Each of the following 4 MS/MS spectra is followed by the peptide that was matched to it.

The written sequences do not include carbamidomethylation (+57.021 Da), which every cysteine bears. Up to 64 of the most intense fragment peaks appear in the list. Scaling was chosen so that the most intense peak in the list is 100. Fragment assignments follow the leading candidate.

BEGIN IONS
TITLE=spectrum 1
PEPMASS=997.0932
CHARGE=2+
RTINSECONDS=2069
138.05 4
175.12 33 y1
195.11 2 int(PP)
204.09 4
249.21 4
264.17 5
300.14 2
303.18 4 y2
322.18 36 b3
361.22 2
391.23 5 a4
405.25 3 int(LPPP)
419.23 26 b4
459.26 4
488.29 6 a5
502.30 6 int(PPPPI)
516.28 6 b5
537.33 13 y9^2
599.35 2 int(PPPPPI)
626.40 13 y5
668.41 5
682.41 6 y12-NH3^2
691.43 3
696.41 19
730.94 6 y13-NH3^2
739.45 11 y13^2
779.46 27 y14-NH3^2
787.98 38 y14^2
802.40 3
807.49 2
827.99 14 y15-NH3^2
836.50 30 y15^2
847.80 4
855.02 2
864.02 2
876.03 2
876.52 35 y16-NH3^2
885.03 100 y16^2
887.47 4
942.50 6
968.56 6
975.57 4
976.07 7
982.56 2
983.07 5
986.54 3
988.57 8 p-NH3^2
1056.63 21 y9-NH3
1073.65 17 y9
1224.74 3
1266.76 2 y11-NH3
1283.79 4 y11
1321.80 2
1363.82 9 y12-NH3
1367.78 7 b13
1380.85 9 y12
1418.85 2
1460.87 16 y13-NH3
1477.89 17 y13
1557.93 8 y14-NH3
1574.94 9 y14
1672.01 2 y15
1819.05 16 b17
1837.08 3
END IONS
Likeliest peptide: (-17.03)-QLPPPPPPIPPPRPLIQR
ID confidence: firm
Mods: cyclisation to pyroglutamate on the N-terminus
Elemental formula: C96H153N25O21

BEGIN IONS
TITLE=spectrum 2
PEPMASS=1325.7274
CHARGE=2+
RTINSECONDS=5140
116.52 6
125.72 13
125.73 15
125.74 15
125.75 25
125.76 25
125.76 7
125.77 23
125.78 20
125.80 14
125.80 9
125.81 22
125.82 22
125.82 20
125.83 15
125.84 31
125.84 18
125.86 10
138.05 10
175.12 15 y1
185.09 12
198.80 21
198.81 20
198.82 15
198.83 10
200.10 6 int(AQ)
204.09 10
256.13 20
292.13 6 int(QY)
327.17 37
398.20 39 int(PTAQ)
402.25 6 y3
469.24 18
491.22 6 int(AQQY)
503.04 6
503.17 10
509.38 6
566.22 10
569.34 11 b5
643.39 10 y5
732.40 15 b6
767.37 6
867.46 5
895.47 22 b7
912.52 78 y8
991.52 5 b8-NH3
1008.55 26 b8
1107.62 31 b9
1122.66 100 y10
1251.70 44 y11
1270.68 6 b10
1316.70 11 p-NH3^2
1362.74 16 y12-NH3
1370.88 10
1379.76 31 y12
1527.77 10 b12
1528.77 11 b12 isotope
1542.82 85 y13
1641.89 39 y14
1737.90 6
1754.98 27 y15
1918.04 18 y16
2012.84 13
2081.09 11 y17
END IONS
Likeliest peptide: KLAQQYYLVYQEPIPTAQLVQR via the M+1 peak
ID confidence: good
Mods: none
Elemental formula: C123H193N31O34

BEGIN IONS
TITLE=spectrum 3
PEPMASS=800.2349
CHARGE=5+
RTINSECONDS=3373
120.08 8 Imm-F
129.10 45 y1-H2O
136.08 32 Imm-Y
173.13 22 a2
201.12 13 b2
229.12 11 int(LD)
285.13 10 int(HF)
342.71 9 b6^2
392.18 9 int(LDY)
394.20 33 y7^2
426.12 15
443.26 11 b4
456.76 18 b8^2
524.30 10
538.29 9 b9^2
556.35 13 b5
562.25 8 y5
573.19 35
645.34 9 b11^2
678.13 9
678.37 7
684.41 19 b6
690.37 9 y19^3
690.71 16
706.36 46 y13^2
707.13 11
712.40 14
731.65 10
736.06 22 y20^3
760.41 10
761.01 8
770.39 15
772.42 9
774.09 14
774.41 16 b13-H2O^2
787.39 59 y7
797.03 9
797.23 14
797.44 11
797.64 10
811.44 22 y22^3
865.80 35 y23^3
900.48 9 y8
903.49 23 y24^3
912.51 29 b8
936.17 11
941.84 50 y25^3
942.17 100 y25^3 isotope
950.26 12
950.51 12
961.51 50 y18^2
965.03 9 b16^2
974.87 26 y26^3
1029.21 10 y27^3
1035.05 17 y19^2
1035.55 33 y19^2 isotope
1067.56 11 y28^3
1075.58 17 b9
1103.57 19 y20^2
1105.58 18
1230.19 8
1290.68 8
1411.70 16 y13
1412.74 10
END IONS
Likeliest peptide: SLKNLQLDYVDLYLIHFPVSVKPGEEVIPKDENGK
ID confidence: firm
Mods: none
Elemental formula: C184H290N44O55

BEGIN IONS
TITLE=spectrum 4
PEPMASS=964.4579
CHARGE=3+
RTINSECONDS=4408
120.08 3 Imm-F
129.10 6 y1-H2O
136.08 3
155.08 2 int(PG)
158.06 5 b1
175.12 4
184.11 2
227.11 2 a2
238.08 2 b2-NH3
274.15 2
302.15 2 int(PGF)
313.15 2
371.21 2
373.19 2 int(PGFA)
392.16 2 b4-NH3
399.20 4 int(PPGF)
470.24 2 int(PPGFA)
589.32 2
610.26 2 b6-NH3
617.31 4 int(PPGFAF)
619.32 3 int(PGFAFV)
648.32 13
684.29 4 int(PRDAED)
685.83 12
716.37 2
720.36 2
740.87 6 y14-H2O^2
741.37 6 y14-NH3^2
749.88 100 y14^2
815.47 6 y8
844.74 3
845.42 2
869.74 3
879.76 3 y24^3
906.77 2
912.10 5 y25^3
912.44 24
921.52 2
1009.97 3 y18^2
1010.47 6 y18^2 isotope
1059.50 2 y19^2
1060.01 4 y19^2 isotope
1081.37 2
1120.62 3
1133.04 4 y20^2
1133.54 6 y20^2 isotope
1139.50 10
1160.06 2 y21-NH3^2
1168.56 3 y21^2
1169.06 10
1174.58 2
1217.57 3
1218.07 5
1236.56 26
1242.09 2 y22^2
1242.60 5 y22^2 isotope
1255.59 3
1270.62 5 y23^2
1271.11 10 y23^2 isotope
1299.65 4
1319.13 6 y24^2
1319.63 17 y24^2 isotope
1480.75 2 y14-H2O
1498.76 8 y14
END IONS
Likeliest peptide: (+43.01)-NPPGFAFVEFEDPRDAEDAVRGLDGK
ID confidence: good
Mods: carbamylation on the N-terminus
Elemental formula: C127H187N35O43

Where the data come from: The origin of the sample is Homo sapiens. The protease here was trypsin. Spectra were acquired by HCD fragmentation.